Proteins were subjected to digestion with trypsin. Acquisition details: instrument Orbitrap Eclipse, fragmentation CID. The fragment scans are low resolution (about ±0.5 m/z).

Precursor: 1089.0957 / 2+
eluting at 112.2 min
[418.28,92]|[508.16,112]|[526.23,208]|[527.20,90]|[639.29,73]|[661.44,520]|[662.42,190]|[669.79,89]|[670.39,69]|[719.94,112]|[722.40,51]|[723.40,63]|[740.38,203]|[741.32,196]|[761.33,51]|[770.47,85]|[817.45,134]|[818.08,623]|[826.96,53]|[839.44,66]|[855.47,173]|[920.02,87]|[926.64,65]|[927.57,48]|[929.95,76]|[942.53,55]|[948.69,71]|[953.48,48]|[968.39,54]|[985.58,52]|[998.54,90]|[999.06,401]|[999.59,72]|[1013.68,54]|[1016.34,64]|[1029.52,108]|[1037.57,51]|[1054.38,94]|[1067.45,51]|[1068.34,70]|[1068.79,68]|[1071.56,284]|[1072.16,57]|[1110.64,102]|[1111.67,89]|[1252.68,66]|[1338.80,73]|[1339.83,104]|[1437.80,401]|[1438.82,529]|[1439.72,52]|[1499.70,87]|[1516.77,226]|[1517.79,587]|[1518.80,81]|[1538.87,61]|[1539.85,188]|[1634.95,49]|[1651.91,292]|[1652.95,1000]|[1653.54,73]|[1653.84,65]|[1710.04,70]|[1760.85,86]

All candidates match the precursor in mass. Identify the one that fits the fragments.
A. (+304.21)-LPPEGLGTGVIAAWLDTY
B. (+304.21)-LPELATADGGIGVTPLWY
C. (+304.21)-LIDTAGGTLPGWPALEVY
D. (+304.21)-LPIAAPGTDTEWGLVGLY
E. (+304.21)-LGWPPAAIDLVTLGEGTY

(E)
Per candidate, the matched b and y ions number 5 for A, 3 for B, 2 for C, 3 for D and 15 for E.

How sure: confident
Labelled peaks:
418.28: b1
508.16: y5-H2O
526.23: y5
527.20: y5 13C
639.29: y6
661.44: b3
662.42: b3 13C
722.40: y7-H2O
723.40: y7-NH3
740.38: y7 or b4-H2O
839.44: y8
855.47: b5
926.64: b6
927.57: b6 13C
1067.45: y10
1110.64: b8
1111.67: b8 13C
1338.80: b10
1437.80: b11
1516.77: y15
1538.87: b12
1634.95: b13-NH3
1651.91: b13